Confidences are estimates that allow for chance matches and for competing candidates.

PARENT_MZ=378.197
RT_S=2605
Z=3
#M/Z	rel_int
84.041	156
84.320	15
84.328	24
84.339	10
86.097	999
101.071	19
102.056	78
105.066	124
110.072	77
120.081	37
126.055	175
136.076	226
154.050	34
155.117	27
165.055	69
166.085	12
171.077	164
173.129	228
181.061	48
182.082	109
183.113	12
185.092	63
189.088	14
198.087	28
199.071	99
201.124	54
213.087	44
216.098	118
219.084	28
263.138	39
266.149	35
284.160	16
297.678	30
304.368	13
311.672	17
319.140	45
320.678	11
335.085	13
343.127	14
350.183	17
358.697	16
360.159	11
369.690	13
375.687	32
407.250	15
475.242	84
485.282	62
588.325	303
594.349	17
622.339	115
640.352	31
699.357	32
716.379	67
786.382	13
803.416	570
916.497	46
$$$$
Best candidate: ESISQLRHY
Assignment confidence: firm
Modifications: none | Formula: C49H77N15O16 | Calculated monoisotopic mass: 1131.5673 Da | Protein: MICOS complex subunit MIC26 (APOO, Q9BUR5) | Neutral mass: 1131.569 Da
Fragment ions: immonium L/I (86.097); y(6) (803.416); y(4) (588.325); internal-SI-CO (173.129); immonium Y (136.076); internal-SQ (216.098); y(1) (182.082); b(2)-H2O (199.071); y(3) (475.242); a(1) (102.056); immonium H (110.072); y(5) (716.379); internal-SQLR (485.282); internal-SI (201.124); y(7) (916.497); y(2) (319.140); y(5)-NH3 (699.357); internal-SQ-H2O (198.087); immonium Q (101.071); y(5)-NH3²⁺ (350.183); y(5)²⁺ (358.697); internal-LRH (407.250); a(2) (189.088); y(6)-NH3 (786.382); internal-SI-H2O (183.113)

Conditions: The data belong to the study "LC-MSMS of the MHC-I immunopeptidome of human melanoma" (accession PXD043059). Organism of origin: Homo sapiens. Recorded for this sample: extract: MHC class I immunoprecipitated peptides. No digest: the peptides were measured without adding a protease. For these measurements the instrument was orbitrap.